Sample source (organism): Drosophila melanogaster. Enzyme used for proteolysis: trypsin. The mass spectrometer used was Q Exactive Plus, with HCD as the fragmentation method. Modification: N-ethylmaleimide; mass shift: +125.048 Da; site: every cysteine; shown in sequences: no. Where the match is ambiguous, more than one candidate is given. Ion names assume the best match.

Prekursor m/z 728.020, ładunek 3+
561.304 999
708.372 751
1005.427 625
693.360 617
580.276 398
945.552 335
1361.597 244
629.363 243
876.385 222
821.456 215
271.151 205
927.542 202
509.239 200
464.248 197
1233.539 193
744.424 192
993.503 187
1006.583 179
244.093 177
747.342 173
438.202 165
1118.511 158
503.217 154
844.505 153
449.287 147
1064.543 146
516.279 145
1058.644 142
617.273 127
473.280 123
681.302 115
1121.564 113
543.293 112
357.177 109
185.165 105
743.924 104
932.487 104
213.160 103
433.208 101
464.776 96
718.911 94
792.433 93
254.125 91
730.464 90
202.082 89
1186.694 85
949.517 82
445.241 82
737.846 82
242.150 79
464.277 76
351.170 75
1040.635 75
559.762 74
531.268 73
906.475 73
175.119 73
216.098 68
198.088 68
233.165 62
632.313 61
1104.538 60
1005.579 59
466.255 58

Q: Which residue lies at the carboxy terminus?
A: Lysine, i.e. K.

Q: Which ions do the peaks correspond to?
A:
y4: 464.248
y5 +P: 561.304
y6 +F: 708.372
y7 +I: 821.456
y8 +Q: 949.517
y9 +D: 1064.543
b2 +NR: 271.151
b4 +PY: 531.268
b5 +T: 632.313
b6 +D: 747.342
b7 +E: 876.385
b8 +E: 1005.427
b8 2+: 503.217
b9 +L: 1118.511
b9 2+: 559.762
b10 +D: 1233.539
b10 2+: 617.273
b11 +Q: 1361.597
b11 2+: 681.302
b12 2+ +I: 737.846
y8-NH3: 932.487
b2-NH3: 254.125
DQ-CO internal: 216.098
QI internal: 242.150
DQ internal: 244.093
LDQ internal: 357.177

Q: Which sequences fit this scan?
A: NRPYTDEELDQIFPPGYK
Posterior probability: 0.99
Likely interfering peptide: VIVHPALNTLQSNVLAASM(ox)GK (3+), giving b2 213.160, y3 351.170, y4 438.202, b4 449.287, y5 509.239, y6 580.276, y7 693.360, b7 730.464, y8 792.433, b8 844.505, y9 906.475, b9 945.552, y10 993.503, y11 1121.564, b11 1186.694